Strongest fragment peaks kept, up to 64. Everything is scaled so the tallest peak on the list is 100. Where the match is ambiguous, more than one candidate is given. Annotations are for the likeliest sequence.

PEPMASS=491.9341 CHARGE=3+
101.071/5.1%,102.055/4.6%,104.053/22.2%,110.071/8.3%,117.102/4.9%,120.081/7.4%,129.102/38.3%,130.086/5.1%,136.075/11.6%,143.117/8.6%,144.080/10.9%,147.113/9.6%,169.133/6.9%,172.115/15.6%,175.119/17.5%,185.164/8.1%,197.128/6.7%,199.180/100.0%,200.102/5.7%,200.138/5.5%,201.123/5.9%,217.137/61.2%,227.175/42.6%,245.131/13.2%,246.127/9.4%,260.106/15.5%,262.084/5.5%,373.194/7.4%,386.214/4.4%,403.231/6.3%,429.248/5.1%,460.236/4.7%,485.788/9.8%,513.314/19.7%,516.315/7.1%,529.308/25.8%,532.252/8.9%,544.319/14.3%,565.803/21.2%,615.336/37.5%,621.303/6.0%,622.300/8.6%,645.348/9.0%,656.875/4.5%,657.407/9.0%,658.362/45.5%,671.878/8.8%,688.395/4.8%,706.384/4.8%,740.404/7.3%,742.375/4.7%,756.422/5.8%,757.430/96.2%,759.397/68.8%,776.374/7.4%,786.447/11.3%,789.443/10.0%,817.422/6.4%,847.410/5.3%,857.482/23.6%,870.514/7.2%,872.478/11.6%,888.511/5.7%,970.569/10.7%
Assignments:
a2 217.137
y11++ 615.336
y5 529.308
y8 857.482
imm M 104.053
y10++ 565.803
y1 175.119
b2 245.131
y7 786.447
y9 970.569
y9++ 485.788
y6 657.407
y12++ 671.878
y8++ 429.248
imm E 102.055
Peptide candidates:
- MIVC[Carbamidomethyl]IAEKPSVAR [almost certain]
Chemical formula: C63H112N18O18S2; Calculated monoisotopic mass: 1472.7843 Da; Error: -2.6 ppm; Bonds covered: 9 of 12; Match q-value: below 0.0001; Residues whose order the peaks leave open: P9-A12
Further peaks fit a co-eluting peptide: LIVNGQAIR (2+, m/z 492.30): b2 227.175, y5 544.319, y6 658.362, y7 757.430, y8 870.514

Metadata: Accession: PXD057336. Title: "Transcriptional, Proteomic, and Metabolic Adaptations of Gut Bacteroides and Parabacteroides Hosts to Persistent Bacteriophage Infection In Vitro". Cleaved with trypsin. Run on Orbitrap Exploris 480, fragmented with HCD.